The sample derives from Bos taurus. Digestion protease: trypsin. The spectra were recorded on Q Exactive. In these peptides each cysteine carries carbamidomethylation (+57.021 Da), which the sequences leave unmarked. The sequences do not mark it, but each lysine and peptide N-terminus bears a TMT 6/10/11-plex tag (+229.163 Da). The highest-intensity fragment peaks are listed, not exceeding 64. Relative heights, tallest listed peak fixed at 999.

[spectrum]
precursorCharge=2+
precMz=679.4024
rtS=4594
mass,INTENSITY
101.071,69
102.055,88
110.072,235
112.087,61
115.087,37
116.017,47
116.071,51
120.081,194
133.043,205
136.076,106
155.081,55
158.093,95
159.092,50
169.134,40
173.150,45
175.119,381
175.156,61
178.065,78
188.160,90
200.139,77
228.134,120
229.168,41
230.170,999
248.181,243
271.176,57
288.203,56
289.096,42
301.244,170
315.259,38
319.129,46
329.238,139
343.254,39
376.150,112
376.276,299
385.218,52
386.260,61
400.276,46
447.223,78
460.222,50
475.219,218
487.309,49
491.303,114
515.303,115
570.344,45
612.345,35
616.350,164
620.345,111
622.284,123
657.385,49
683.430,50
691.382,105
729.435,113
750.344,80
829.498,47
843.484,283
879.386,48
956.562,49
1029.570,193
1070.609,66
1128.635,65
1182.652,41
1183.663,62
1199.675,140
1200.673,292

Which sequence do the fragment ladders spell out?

Precursor neutral mass is 1356.790 Da (m/z 679.4024, charge state 2+).

Starting from water plus a proton (19.018), the y series reads from the C-terminus:
y1 175.119: +156.101 = R
y2 288.203: +113.084 = L/I
y? 1029.570: +741.367 = residues not identified by this step
MH+ minus the last y ion: 328.23 = V with the terminal +229.16

b series read N-terminus first; origin at a proton (1.007):
b1 329.238: +328.231 = V with the terminal +229.16
b2 386.260: +57.022 = G
b3 515.303: +129.043 = E
b4 616.350: +101.047 = T
b5 729.435: +113.085 = L/I
b6 843.484: +114.049 = N
b7 956.562: +113.078 = L/I
b8 1070.609: +114.047 = N
Last b -> MH+ - H2O (whole peptide): 269.18 = a gap that fits L/I + R (order open)

Peptide: VGETLNLNLR | calculated mass: 1356.793 Da. The mass differences alone cannot distinguish L from I.

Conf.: 0.99
Fragment annotation: {"102.055": "imm. E", "112.087": "imm. R-NH3", "158.093": "y1-NH3", "175.119": "y1", "230.170": "whole tag", "271.176": "y2-NH3", "288.203": "y2", "301.244": "a1", "329.238": "b1", "385.218": "y3-NH3", "386.260": "b2", "487.309": "a3", "515.303": "b3", "612.345": "y5-NH3", "616.350": "b4", "729.435": "b5", "843.484": "b6", "956.562": "b7", "1029.570": "y9", "1070.609": "b8"}